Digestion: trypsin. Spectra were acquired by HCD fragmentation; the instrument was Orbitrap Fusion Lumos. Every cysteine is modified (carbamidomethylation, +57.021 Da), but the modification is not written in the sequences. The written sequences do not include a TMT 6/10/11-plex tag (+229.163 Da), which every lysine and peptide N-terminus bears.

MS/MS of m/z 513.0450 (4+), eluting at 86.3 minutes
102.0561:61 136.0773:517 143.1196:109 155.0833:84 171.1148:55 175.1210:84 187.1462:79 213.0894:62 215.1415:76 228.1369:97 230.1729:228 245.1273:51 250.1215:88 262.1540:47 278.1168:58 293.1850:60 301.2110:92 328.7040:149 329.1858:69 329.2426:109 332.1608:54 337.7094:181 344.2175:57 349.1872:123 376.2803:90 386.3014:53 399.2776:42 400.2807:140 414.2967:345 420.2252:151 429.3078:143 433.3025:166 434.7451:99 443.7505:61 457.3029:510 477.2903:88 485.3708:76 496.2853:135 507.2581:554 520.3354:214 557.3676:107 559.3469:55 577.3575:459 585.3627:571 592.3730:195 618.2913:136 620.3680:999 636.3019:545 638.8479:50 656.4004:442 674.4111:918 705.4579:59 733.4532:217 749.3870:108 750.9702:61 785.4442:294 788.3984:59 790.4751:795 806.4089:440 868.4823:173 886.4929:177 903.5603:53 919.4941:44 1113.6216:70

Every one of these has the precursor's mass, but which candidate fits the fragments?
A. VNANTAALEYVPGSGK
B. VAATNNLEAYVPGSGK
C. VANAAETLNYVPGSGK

The answer is VANAAETLNYVPGSGK, option C.

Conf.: very high
Labelled peaks:
y1: 376.28
y2: 433.30
y3: 520.34
y4: 577.36
y5: 674.41
y5++: 337.71
b1: 329.24
b2: 400.28
b4: 585.36
b5: 656.40
b6: 785.44
b7: 886.49
b9: 1113.62
y4-H2O: 559.35
y5-H2O++: 328.70
b7-H2O: 868.48
a4: 557.37
internal TLN: 329.19
immonium E: 102.06
immonium Y: 136.08
intact tag: 230.17